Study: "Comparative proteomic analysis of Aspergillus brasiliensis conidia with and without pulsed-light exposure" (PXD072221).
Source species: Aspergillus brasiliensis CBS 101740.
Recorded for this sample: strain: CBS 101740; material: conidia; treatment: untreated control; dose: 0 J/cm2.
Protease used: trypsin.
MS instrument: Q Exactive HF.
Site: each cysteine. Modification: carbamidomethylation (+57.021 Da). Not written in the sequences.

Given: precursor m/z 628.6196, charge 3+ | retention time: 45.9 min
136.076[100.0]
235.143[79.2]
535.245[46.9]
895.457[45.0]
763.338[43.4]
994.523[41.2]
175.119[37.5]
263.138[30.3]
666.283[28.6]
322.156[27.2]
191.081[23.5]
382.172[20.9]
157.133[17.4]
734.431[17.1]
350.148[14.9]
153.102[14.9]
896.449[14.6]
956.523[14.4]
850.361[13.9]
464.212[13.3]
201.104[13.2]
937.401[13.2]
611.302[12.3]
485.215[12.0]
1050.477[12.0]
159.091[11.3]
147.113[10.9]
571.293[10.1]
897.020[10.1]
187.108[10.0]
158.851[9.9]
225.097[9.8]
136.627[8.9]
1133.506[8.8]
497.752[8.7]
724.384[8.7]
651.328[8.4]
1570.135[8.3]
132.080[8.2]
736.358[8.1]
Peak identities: {"immonium Y": 136.076, "immonium W": 159.091, "y1": 175.119, "SH internal": 225.097, "a2": 322.156, "b2": 350.148, "y7++": 382.172, "y4": 464.212, "LSHM(+15.99) internal": 485.215, "y5": 535.245, "y6": 666.283, "y7": 763.338, "y8": 850.361, "y9": 937.401, "y10": 1050.477}
Proposed peptides:
  YWLSHM(+15.99)LSSPMASSDR	0.99
Mods: oxidation on M6
Monoisotopic mass: 1882.8342 Da
Precursor mass error: +1.5 ppm
Matched intensity: 48%
Backbone bonds with an ion: 9 of 15
Protein: Nephrocystin 3-like N-terminal domain-containing protein (ASPBRDRAFT_162737, A0A1L9U5M6)
Protein positions: 676-691
Species: Aspergillus brasiliensis
Measured neutral mass: 1882.837 Da